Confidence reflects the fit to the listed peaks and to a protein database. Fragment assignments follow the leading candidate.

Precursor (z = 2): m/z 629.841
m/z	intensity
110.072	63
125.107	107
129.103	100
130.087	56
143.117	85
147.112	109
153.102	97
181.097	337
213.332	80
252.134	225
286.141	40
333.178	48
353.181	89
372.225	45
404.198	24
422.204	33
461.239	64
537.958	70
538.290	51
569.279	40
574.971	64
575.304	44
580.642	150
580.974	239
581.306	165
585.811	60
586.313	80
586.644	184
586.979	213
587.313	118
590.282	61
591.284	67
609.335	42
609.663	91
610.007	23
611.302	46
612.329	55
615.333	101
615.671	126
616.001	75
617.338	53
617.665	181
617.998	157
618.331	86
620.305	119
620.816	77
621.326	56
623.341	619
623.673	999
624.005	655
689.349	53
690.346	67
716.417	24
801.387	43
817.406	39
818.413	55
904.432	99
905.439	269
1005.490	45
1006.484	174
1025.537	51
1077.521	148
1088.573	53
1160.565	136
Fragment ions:
  147.112 y1 +K
  1088.573 y10
  286.141 b3 +AVD
  1025.537 b10
  129.103 y1-H2O
  130.087 y1-NH3
  585.811 y11-NH3++
  153.102 b2-H2O
  143.117 a2
  621.326 parent-NH3++
  586.313 y11-NH3++ M+1
Best hit: AVDLSRQPSASK, fairly high
Modifications: none
Elemental formula: C52H91N17O19
Theoretical neutral mass: 1257.6677 Da
Matched intensity: 10%
Backbone bonds with an ion: 4 of 11
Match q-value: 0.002

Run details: Sample origin: Mus musculus. Experimental condition: strain: C57BL/10J; extract: SDS lysate, MED FASP LysC and trypsin digest. Proteolytic enzyme: trypsin. Fragmentation: HCD; instrument: Q Exactive HF.